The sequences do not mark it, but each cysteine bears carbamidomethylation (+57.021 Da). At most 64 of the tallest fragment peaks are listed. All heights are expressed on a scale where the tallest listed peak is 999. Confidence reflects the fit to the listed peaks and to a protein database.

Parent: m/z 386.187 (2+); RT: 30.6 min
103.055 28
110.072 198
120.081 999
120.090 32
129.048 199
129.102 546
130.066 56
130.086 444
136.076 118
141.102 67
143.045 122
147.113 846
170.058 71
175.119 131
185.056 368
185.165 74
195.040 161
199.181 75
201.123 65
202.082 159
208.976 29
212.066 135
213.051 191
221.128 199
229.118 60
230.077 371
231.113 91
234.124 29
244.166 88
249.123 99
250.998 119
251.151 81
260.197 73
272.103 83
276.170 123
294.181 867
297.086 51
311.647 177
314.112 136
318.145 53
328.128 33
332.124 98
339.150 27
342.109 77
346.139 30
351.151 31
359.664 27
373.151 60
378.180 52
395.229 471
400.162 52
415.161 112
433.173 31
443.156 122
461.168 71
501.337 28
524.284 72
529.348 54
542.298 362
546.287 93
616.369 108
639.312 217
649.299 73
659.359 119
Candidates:
* GGSFEFK - 60%
Precursor neutral mass: 770.359 Da
Identified fragments: 120.08 = immonium F | 129.10 = y1-H2O | 130.09 = y1-NH3 | 147.11 = y1 | 202.08 = b3 | 276.17 = y2-H2O | 294.18 = y2 | 639.31 = y5-H2O

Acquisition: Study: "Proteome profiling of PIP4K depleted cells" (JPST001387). The sample was sourced from Homo sapiens. Sample conditions: strain: U2OS; material: cells. Digest: trypsin. These spectra were measured on Q Exactive.